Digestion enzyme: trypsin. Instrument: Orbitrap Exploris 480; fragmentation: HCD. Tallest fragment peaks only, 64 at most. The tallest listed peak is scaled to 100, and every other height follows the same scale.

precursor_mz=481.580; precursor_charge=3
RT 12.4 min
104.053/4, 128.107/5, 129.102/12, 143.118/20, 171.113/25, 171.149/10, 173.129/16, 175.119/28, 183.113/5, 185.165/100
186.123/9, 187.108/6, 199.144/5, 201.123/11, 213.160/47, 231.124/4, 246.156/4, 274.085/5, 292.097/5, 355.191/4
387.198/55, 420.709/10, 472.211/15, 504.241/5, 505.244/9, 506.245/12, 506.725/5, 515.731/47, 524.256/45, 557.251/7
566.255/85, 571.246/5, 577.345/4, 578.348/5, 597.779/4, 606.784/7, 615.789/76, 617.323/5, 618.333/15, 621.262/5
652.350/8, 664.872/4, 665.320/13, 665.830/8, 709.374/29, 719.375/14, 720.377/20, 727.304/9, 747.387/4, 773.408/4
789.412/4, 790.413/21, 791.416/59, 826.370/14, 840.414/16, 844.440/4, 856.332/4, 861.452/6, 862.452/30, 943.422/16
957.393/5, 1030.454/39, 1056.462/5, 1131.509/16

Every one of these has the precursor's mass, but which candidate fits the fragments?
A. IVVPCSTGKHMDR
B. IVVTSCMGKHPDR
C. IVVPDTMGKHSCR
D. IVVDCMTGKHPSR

Option B: IVVTSCMGKHPDR. Matches among the b and y ions: 6 for A, 17 for B, 6 for C and 6 for D.

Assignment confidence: 0.99
Interpreted peaks:
y1: 175.119
y3: 387.198
y4: 524.256
y5: 652.350
y6: 709.374
y6^2+: 355.191
y7: 840.414
y7^2+: 420.709
y8: 943.422
y8^2+: 472.211
y9: 1030.454
y9^2+: 515.731
y10: 1131.509
y10^2+: 566.255
y11^2+: 615.789
y12^2+: 665.320
b2: 213.160
y4-H2O: 506.245
y9-H2O^2+: 506.725
y10-H2O^2+: 557.251
y11-H2O^2+: 606.784
a2: 185.165
int VV-CO: 171.149
int VT-CO: 173.129
int VT-H2O: 183.113
int GK: 186.123
int VV: 199.144
int VT: 201.123
int TSC-H2O: 274.085
int TSC: 292.097
M immonium: 104.053